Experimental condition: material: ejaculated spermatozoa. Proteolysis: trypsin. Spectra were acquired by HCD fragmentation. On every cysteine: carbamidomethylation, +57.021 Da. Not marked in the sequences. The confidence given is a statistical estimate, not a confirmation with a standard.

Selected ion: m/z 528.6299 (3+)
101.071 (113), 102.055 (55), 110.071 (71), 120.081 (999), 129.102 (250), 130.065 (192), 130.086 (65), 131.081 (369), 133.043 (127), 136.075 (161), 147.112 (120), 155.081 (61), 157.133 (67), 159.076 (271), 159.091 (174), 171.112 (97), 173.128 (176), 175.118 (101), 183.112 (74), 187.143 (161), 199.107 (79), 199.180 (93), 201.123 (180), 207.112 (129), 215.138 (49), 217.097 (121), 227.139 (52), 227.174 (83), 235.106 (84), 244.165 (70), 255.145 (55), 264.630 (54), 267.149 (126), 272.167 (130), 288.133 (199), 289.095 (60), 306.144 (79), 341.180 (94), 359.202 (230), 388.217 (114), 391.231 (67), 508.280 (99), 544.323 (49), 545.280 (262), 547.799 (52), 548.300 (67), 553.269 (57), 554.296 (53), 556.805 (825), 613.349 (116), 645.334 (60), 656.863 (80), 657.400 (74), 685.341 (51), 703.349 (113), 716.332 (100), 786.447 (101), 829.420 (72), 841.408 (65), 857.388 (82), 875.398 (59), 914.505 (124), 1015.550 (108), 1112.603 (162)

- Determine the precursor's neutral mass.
  Mass (neutral) 1582.868 Da, computed as (m/z − 1.00728) × 3.

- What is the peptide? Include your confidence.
  SALSLPTQELRPGSK, probability 99%

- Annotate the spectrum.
  556.805 -> y10++ | 131.081 -> a2 | 159.076 -> b2 | 129.102 -> y1-H2O | 1112.603 -> y10 | 914.505 -> y8 | 147.112 -> y1 | 613.349 -> y11++ | 388.217 -> y4 | 101.071 -> imm Q | 1015.550 -> y9 | 786.447 -> y7 | 508.280 -> y9++ | 341.180 -> b4-H2O | 656.863 -> y12++ | 657.400 -> y6 | 244.165 -> a3 | 548.300 -> y10-H2O++ isotope | 130.086 -> y1-NH3 | 102.055 -> imm E | 547.799 -> y10-H2O++ | 544.323 -> y5
Probable co-eluting peptide: FSAICQGDGTWSPR/3 at m/z 527.91, with 175.118 -> y1 | 235.106 -> b2 | 306.144 -> b3 | 359.202 -> y3 | 545.280 -> y4 | 703.349 -> y6 | 875.398 -> y8